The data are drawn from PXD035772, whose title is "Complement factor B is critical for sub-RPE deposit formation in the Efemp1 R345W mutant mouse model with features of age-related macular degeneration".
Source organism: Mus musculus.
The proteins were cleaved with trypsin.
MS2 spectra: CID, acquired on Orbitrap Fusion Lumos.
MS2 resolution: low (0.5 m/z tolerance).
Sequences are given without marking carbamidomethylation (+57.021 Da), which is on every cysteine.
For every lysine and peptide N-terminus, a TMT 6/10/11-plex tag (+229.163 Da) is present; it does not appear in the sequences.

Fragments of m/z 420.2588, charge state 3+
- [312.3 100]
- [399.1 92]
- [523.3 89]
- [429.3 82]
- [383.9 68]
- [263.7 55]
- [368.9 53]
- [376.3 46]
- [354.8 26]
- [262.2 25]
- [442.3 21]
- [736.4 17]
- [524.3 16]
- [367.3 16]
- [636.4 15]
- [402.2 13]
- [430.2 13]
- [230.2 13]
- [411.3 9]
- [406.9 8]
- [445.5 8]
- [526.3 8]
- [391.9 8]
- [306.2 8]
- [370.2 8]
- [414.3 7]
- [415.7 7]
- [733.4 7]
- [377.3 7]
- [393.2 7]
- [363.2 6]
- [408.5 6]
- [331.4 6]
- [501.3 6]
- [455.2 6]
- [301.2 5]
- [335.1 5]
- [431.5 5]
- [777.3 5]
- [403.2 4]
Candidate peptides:
1. AQPPLM[Oxidation]K (confidence 0.99)
Chemical formula: C51[13C]8H101N11[15N]2O14S | Calculated mass: 1257.7521 Da | Error: +2.0 ppm | Share of listed intensity explained: 66% | Bonds covered: 6 of 6 | Taxon: Mus musculus | Neutral mass: 1257.755 Da | Order not fixed by the main ion series: none
Interpreted peaks:
312.3 b4 2+
523.3 y2
429.3 b2
263.7 b3 2+
368.9 b5 2+
376.3 y1
262.2 y2 2+
442.3 b6 2+
736.4 b5
524.3 y2 13C
367.3 y4 2+
636.4 y3
430.2 b2 13C
411.3 b2-H2O
526.3 b3
414.3 prec-H2O 3+
415.7 y5 2+
733.4 y4
377.3 y1 13C
301.2 b1